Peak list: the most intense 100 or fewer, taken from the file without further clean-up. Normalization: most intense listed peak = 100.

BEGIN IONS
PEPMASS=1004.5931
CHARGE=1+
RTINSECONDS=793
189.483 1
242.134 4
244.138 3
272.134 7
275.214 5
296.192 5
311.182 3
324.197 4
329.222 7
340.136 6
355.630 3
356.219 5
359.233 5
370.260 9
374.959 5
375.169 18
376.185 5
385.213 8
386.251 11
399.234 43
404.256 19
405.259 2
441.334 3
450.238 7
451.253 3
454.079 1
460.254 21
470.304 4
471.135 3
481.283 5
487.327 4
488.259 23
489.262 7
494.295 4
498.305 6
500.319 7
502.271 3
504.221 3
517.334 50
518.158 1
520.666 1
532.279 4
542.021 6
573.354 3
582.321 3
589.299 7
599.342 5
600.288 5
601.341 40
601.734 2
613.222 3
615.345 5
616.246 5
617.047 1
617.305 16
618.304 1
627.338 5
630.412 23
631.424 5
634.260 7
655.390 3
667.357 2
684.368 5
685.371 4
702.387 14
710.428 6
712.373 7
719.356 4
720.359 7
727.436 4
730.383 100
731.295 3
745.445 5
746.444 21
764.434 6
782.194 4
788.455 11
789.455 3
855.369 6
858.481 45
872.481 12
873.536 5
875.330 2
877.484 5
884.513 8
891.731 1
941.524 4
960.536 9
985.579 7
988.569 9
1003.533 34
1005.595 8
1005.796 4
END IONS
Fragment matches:
mz,ion
275.214,y2 +KK
404.256,y3 +E
517.334,y4 +L
630.412,y5 +I
745.445,y6 +D
873.536,y7 +K
375.169,b3 +MKD
488.259,b4 +I
601.341,b5 +L
730.383,b6 +E
858.481,b7 +K
500.319,y4-NH3
727.436,y6-H2O
712.373,b6-H2O
460.254,a4
702.387,a6
356.219,int(ILE)
470.304,int(KDIL)
405.259,y3 isotope
489.262,b4 isotope
631.424,y5 isotope
Best candidate: MKDILEKK
How sure: almost certain, 99%
PTMs: none | Theoretical neutral mass: 1003.5736 Da | Share of listed intensity explained: 48% | Bonds covered: 7 of 7 | Protein's organism: Homo sapiens | Measured neutral mass: 1003.586 Da | Stretches of unproven order: none

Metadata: In terms of species, the sample is from Homo sapiens. Sample details: material: pancreatic islets; clinical group: non-diabetic donor; treatment: none (untreated); extract: HLA class I-bound peptides (W6/32 immunoprecipitation). The samples were not digested with a protease. Data acquired on timsTOF SCP.